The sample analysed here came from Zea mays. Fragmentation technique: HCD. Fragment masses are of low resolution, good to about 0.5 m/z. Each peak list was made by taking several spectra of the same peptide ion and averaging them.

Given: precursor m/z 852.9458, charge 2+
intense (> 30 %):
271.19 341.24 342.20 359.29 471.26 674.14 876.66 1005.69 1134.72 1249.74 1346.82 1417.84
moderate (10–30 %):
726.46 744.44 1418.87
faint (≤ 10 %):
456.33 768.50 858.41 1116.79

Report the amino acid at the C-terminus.
K = lysine.

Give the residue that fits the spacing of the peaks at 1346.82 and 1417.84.
Here the gap is 71.02, a match for alanine (A) with its residue mass of 71.04.

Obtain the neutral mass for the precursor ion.
Using (m/z − 1.00728) × 2, the mass is 1703.877 Da.

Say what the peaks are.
{"876.66": "y8", "1005.69": "y9", "1134.72": "y10", "1249.74": "y11", "1346.82": "y12", "674.14": "y12^2", "1417.84": "y13", "456.33": "b4", "1116.79": "y10-18", "341.24": "b3-18", "858.41": "a8", "359.29": "b3 or y3", "1418.87": "y13 iso1"}

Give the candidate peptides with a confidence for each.
WTAPDEEGLISFLVK, 0.99

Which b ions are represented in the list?
b4.

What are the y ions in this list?
y8, y9, y10, y11, y12 and y13.

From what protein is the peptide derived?
Flap endonuclease 1 (FEN1, B4FHY0), residues 298 to 312.